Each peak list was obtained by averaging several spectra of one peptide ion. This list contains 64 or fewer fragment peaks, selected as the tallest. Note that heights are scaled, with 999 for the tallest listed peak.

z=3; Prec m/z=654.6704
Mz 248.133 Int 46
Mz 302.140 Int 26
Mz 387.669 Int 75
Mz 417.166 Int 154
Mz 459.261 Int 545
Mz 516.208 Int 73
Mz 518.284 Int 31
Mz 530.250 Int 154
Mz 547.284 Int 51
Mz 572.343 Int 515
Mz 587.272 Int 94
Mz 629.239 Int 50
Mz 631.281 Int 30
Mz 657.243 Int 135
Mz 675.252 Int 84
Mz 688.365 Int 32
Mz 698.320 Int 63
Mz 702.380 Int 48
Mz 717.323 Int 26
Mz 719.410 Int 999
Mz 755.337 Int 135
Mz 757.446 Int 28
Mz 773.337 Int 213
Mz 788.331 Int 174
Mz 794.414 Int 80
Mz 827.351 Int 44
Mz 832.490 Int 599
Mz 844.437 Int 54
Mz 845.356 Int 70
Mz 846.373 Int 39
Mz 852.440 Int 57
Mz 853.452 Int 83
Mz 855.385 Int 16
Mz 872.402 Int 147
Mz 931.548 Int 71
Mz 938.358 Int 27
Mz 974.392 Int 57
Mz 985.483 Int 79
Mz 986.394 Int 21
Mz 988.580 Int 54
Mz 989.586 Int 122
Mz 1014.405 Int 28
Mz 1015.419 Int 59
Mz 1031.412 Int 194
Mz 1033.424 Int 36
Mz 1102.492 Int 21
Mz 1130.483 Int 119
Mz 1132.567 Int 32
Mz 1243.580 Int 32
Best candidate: EEPFGDLGEGVLFIGNLR
Assignment confidence: 0.99
PTMs: none
Molecular formula: C89H136N22O28
Calculated monoisotopic mass: 1960.9894 Da
Explained intensity: 72%
Order not fixed by the main ion series: P3-D6, G15-R18
Explained peaks:
  719.410 y6
  832.490 y7
  459.261 y4
  572.343 y5
  1031.412 b10
  788.331 b7
  530.250 PFGDL internal
  417.166 PFGD internal
  657.243 b6-H2O
  1130.483 b11
  587.272 PFGDLG internal
  675.252 b6
  931.548 y8
  845.356 b8
  852.440 y16^2
  974.392 b9
  988.580 y9
  702.380 y6-NH3
  827.351 b8-H2O
  846.373 b8 13C
  1243.580 b12
  302.140 PFG internal
  1102.492 a11

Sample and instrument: Sample species: Zea mays. The fragments were produced by CID.